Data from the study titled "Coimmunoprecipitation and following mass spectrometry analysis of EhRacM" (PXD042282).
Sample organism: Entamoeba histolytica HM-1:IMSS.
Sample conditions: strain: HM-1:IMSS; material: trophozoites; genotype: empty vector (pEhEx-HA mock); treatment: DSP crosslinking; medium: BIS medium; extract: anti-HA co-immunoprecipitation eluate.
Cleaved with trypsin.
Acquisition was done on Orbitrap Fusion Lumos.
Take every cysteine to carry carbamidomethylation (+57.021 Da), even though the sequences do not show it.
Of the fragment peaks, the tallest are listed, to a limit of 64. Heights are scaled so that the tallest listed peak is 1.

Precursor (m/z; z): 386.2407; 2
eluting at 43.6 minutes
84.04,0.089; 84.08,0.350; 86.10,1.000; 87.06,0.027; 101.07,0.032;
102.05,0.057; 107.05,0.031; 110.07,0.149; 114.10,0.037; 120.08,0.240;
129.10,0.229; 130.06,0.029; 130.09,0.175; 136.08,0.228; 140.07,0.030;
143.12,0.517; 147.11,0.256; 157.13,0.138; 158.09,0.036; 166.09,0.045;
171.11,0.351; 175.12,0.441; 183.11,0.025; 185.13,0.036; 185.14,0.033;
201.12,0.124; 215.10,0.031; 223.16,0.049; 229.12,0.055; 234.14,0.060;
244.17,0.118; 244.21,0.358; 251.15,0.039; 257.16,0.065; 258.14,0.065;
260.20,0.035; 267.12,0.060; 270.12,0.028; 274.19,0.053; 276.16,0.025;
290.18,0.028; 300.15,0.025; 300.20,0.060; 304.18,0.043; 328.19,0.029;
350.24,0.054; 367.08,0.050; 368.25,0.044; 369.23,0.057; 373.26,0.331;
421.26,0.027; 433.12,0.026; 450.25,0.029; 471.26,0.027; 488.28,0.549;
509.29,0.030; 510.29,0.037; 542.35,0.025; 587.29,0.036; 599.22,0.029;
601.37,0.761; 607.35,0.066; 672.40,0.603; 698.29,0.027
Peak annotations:
175.12: y1 +R
274.19: y2 +V
373.26: y3 +V
488.28: y4 +D
601.37: y5 +I
672.40: y6 +A
171.11: b2 +VA
158.09: y1-NH3
257.16: y2-NH3
471.26: y4-NH3
143.12: a2
157.13: int AI-CO
185.13: int AI
201.12: int ID-CO
215.10: int DV
229.12: int ID
300.15: int AID
328.19: int IDV
86.10: Imm-L/I
Candidates, best first:
* VAIDVVR (99%)
PTMs: none; Elemental formula: C34H62N10O10; Theoretical neutral mass: 770.4650 Da; Explained intensity: 59%; Backbone bonds with an ion: 6 of 6; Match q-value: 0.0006; Source protein: small monomeric GTPase (EHI_052150, C4M855); Position in protein: 166-172; Species: Entamoeba histolytica; Order not fixed by the main ion series: none